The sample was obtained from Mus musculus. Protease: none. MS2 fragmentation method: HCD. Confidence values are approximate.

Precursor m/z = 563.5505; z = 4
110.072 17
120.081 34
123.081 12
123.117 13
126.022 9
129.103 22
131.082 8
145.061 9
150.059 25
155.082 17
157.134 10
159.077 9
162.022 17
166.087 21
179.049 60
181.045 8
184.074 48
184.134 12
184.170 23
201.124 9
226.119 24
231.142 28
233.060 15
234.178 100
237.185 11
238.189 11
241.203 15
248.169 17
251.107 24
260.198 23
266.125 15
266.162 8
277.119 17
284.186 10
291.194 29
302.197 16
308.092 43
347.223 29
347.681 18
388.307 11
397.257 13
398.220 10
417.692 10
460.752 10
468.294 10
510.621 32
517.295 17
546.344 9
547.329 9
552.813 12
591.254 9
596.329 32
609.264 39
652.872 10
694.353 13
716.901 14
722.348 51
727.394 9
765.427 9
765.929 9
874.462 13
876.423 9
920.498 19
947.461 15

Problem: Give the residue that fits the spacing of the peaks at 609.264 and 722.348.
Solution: Gap 113.084: leucine or isoleucine (L/I), residue mass 113.084.

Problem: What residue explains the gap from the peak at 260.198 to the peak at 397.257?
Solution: Observed 137.059, residue mass 137.059, matched to histidine (H).

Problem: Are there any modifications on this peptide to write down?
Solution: None.

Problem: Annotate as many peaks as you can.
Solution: 260.198: y2+ +KL, 397.257: y3+ +H, 468.294: y4+ +A, 920.498: y8+, 460.752: y8++, 517.295: y9++ +L, 552.813: y10++ +A, 596.329: y11++ +S, 652.872: y12++ +L, 716.901: y14++ +GA, 765.427: y15++ +P, 510.621: y15+++, 727.394: y21+++, 266.125: b3+ +AGH, 609.264: b6+ +LDD, 722.348: b7+ +L, 876.423: b9+ +PG, 947.461: b10+ +A, 591.254: b6-H2O+, 694.353: a7+, 226.119: int. PGA, 110.072: H immonium, 765.929: y15++ iso1

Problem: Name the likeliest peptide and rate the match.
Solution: AGHLDDLPGALSALSDLHAHKL
ID confidence: 99%

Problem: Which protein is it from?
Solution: Hemoglobin subunit alpha (Hba, P01942), residues 71 to 92; number of other genes with the same peptide: 6.

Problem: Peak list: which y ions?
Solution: y2, y3, y4, y8, y9, y10, y11, y12, y14, y15 and y21.

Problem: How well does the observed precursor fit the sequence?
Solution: m/z (calc) = 563.5512; error = -1.2 ppm.